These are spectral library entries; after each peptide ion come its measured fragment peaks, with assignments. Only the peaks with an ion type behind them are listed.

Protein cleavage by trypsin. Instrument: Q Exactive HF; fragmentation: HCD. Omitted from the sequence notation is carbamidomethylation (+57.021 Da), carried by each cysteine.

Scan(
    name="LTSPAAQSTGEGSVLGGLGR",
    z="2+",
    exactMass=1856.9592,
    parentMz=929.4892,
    msms=[
    (141.103,82,"int(PA-CO)"),
    (169.097,156,"int(PA)"),
    (175.120,65,"y1"),
    (185.092,66,"int(SP)"),
    (197.128,141,"b2-H2O"),
    (232.140,67,"y2"),
    (238.118,104,"int(SPA-H2O)"),
    (240.134,162,"int(PAA)"),
    (256.129,143,"int(SPA)"),
    (284.161,79,"b3-H2O"),
    (327.168,103,"int(SPAA)"),
    (357.178,98,"int(TSPA)"),
    (368.194,229,"int(PAAQ)"),
    (455.227,155,"int(PAAQS)"),
    (459.268,410,"y5"),
    (523.289,87,"b6-H2O"),
    (572.353,187,"y6"),
    (651.344,72,"b7-H2O"),
    (671.417,76,"y7"),
    (694.863,67,"y15 2+"),
    (769.903,66,"y17-H2O 2+"),
    (770.387,110,"y17-NH3 2+"),
    (778.904,422,"y17 2+"),
    (813.422,77,"y18-H2O 2+"),
    (815.475,390,"y9"),
    (822.418,106,"y18 2+"),
    (944.520,77,"y10"),
    (1001.540,512,"y11"),
    (1102.586,568,"y12"),
    (1189.621,999,"y13"),
    (1299.671,92,"y14-H2O"),
    (1300.653,188,"y14-NH3"),
    (1317.675,592,"y14"),
    (1388.716,436,"y15"),
    (1459.745,164,"y16"),
    (1556.788,212,"y17"),
    (1643.863,113,"y18")
]
)
Match confidence: almost certain